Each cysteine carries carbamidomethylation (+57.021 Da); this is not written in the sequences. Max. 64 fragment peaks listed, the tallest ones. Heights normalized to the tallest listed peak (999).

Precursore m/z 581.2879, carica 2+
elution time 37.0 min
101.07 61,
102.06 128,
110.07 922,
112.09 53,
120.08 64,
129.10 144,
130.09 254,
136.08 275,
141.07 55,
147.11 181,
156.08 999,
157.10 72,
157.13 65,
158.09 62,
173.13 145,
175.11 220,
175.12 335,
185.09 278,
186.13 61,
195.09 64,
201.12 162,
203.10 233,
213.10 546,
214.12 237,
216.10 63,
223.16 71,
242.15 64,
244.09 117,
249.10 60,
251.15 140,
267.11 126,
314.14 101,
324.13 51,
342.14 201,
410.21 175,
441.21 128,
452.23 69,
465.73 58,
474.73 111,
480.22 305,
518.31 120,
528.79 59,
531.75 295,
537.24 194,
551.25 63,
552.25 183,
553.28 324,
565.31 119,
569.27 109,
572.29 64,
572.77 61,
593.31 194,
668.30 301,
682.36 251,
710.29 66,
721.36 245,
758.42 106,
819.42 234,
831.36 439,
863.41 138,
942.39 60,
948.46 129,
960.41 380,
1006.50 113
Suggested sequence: VNEHLQVEGH, probability 90%
Modifications: none
Chemical formula: C49H76N16O17
Calculated monoisotopic mass: 1160.5574 Da
Matched intensity: 58%
Protein: Ferroptosis suppressor protein 1 (AIFM2, Q9BRQ8)
Position in protein: 268-277
Neutral mass: 1160.561 Da
Labelled peaks:
ion	m/z
imm. Q	101.07
imm. E	102.06
imm. H	110.07
y1	156.08
a2	186.13
y2-H2O	195.09
y2	213.10
b2	214.12
int NE-CO	216.10
int HL-CO	223.16
int LQ	242.15
int NE	244.09
int EH-H2O	249.10
int HL	251.15
int EH	267.11
y3-H2O	324.13
y3	342.14
y7++	410.21
y4	441.21
a4	452.23
y8-H2O++	465.73
y8++	474.73
b4	480.22
y9++	531.75
y5-H2O	551.25
y5-NH3	552.25
a5	565.31
y5	569.27
p-H2O++	572.29
p-NH3++	572.77
b5	593.31
y6	682.36
b6	721.36
y7	819.42
y8	948.46
b9	1006.50

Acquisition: The biological source of the sample is Homo sapiens. Recorded for this sample: method: Q Exactive, LC-MS/MS. Note that fragmentation was by HCD.